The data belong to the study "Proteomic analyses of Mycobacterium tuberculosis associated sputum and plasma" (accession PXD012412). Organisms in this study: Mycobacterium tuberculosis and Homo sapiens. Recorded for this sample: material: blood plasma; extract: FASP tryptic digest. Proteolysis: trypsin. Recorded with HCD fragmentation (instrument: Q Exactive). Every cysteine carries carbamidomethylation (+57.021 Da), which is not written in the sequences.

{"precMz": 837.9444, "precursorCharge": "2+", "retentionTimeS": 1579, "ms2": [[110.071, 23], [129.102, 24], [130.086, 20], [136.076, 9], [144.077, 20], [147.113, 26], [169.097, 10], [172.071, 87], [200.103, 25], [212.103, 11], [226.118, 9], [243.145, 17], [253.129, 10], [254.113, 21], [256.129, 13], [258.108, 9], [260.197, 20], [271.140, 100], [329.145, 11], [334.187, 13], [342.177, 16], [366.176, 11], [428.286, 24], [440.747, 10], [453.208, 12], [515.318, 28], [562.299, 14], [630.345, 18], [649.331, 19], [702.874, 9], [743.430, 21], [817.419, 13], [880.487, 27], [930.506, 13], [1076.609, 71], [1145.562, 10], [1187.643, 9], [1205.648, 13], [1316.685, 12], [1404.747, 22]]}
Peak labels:
| m/z | ion |
|---|---|
| 147.113 | y1 +K |
| 260.197 | y2 +I |
| 428.286 | y4 +PA |
| 515.318 | y5 +S |
| 630.345 | y6 +D |
| 743.430 | y7 +L |
| 880.487 | y8 +H |
| 440.747 | y8^2 |
| 1076.609 | y10 +PV |
| 1205.648 | y11 +E |
| 1404.747 | y13 +AQ |
| 702.874 | y13^2 |
| 172.071 | b2 +NG |
| 271.140 | b3 +V |
| 342.177 | b4 +A |
| 129.102 | y1-H2O |
| 130.086 | y1-NH3 |
| 1187.643 | y11-H2O |
| 1316.685 | y12-NH3 |
| 253.129 | b3-H2O |
| 254.113 | b3-NH3 |
| 453.208 | b5-NH3 |
| 144.077 | a2 |
| 243.145 | a3 |
| 169.097 | int. PA |
| 200.103 | int. AQ |
| 256.129 | int. SPA |
| 258.108 | int. QE |
| 329.145 | int. AQE |
| 334.187 | int. PVH |
| 366.176 | int. HLD |
| 562.299 | int. PVHLD |
| 649.331 | int. PVHLDS |
| 110.071 | imm H |
Suggested sequence: NGVAQEPVHLDSPAIK
Conf.: 99%
Elemental formula: C73H119N21O24; Monoisotopic mass: 1673.8737 Da; Share of listed intensity explained: 92%; Cleavages seen: 12 of 15; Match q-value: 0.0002; Species: Homo sapiens; Neutral mass: 1673.874 Da